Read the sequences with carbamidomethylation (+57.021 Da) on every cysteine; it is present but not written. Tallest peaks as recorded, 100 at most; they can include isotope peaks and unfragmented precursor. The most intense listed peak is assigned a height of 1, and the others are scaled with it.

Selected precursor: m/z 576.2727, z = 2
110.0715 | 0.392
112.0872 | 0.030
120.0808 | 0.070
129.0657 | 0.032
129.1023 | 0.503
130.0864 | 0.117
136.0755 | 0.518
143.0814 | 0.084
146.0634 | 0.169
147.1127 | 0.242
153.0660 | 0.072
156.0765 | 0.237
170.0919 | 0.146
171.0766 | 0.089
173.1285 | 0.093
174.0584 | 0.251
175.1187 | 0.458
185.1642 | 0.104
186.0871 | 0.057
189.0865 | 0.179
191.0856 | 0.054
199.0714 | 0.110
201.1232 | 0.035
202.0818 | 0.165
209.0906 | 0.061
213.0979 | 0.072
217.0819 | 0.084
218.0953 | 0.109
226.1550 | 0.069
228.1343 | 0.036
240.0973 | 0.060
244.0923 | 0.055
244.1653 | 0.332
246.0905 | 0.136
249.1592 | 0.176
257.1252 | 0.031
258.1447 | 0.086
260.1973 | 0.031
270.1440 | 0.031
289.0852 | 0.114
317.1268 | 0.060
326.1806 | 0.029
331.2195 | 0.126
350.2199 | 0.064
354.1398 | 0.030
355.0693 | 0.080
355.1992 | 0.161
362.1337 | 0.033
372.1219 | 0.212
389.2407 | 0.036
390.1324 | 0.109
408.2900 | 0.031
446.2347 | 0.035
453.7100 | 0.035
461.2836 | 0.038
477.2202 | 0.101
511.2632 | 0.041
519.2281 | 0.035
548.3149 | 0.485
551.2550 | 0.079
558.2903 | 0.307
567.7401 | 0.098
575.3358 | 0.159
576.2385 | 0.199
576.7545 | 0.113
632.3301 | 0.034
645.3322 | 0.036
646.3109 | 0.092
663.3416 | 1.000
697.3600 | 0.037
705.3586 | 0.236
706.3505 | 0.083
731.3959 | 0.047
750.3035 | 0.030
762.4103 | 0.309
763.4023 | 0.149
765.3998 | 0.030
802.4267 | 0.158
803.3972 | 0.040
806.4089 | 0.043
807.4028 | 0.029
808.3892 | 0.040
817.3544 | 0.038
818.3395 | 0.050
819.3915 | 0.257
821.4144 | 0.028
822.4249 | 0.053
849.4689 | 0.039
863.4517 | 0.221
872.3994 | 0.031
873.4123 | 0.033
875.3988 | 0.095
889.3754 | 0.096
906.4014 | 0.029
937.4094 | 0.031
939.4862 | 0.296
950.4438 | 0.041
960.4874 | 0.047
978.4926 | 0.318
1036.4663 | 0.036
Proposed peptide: (+42.01)-MDTVDSASKR
Confidence: almost certain, 99%
Formula: C45H78N14O19S
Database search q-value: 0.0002
Order not fixed by the main ion series: A7-K9
Assigned peaks: y6 (663.3416), y5 (548.3149), y1 (175.1187), y9 (978.4926), y7 (762.4103), b1 (174.0584), y8 (863.4517), b3-H2O (372.1219), a1 (146.0634), b2 (289.0852), b3 (390.1324), y6-NH3 (646.3109), y4 (461.2836), y6-H2O (645.3322), a3 (362.1337), immonium R-NH3 (112.0872)
Apparently also in the isolation window: LVHAVNEIEK (2+), giving y1 (147.1127), b3 (350.2199), y3 (389.2407), y6 (731.3959), y7 (802.4267), y8 (939.4862)

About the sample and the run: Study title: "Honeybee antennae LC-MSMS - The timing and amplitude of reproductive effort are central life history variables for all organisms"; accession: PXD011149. Sample species: Apis mellifera. The study asks why honey bees selected for royal jelly production raise far more queens, focusing on sensory differences in nurse bees. Antennal proteomes of nurse bees from unselected Italian bees and royal jelly bees (3 colonies each) were compared by label-free quantification. Proteolysis: trypsin. Analysis was carried out on Q Exactive.